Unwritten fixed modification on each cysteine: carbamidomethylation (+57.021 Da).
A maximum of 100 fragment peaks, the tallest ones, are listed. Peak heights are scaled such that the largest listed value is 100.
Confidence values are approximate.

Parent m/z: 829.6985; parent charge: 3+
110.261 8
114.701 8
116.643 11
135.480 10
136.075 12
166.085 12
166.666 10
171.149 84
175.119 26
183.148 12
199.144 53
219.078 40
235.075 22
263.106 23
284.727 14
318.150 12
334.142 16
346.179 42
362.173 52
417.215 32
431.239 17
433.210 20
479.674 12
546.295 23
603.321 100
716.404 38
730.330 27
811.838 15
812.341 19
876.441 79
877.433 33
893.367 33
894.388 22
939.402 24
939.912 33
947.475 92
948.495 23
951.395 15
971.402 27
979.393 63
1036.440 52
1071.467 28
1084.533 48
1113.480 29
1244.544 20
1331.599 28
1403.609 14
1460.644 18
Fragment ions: [(175.12, "y1"), (546.30, "y5"), (603.32, "y6"), (716.40, "y7"), (876.44, "y8"), (947.48, "y9"), (1084.53, "y10"), (1244.54, "y11"), (1331.60, "y12"), (730.33, "y14 2+"), (811.84, "y15 2+"), (893.37, "y16 2+"), (979.39, "y18 2+"), (1071.47, "y20 2+"), (199.14, "b2"), (346.18, "b3"), (417.22, "b4"), (971.40, "b18 2+"), (171.15, "a2"), (219.08, "int(M(+15.99)A)"), (318.15, "int(VM(+15.99)A)"), (136.08, "immonium Y"), (812.34, "y15 2+ iso1")]
Sequence: VVM(+15.99)ALGDYM(+31.99)GASCHACIGGTNVR (confidence 0.90)
Formula: C100H163N31O35S4 | Theoretical neutral mass: 2486.0811 Da | Precursor error: -3.0 ppm | Share of listed intensity explained: 65% | Bond coverage: 16 of 22 | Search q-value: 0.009 | Species: Homo sapiens | Precursor neutral mass: 2486.074 Da | Order not shown by the fragments: G6-D7, G10-A11, G19-V22

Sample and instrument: Sample species: Homo sapiens. Experimental condition: strain: HEK293T; material: cell lysate immunoprecipitate; genotype: Flag-DCLK1 overexpression; extract: co-immunoprecipitation. Cleaved with trypsin. Acquired on Q Exactive Plus with HCD.